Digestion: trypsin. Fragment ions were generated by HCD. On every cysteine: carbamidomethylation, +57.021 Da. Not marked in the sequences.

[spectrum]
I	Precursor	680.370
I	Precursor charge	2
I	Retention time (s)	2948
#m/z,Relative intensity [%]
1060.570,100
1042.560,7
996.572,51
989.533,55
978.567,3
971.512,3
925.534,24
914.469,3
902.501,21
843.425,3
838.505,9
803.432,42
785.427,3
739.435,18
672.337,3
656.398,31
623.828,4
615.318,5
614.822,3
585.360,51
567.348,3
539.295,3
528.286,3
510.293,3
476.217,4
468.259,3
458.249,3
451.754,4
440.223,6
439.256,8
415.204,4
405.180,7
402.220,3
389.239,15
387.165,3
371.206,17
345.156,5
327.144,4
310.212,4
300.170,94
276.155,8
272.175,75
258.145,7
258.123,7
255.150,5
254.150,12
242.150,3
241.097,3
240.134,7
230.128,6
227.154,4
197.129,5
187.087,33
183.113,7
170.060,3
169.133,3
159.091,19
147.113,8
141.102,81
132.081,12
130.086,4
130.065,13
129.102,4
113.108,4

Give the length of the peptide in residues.
The peptide has 12 residues.

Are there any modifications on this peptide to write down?
Yes. Reportable: oxidation on M6.

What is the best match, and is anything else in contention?
LWASVM[+15.9949]APVLEK, probability 99%

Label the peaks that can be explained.
m/z 147.113: y1 +K
m/z 276.155: y2 +E
m/z 389.239: y3 +L
m/z 585.360: y5 +PV
m/z 656.398: y6 +A
m/z 803.432: y7 +M[+15.9949]
m/z 402.220: y7++
m/z 902.501: y8 +V
m/z 451.754: y8++
m/z 989.533: y9 +S
m/z 1060.570: y10 +A
m/z 623.828: y11++ +W
m/z 300.170: b2 +LW
m/z 371.206: b3 +A
m/z 129.102: y1-H2O
m/z 130.086: y1-NH3
m/z 258.145: y2-H2O
m/z 567.348: y5-H2O
m/z 739.435: y7-CH4SO
m/z 785.427: y7-H2O
m/z 838.505: y8-CH4SO
m/z 925.534: y9-CH4SO
m/z 996.572: y10-CH4SO
m/z 1042.560: y10-H2O
m/z 614.822: y11-H2O++
m/z 615.318: y11-NH3++
m/z 539.295: b5-H2O
m/z 272.175: a2
m/z 169.133: int. PV-CO
m/z 197.129: int. PV
m/z 230.128: int. WA-CO
m/z 258.123: int. WA
m/z 310.212: int. PVL
m/z 327.144: int. WAS-H2O
m/z 345.156: int. WAS
m/z 405.180: int. ASVM[+15.9949]
m/z 415.204: int. VM[+15.9949]AP
m/z 439.256: int. PVLE
m/z 159.091: imm W

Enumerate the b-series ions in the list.
b2 and b3.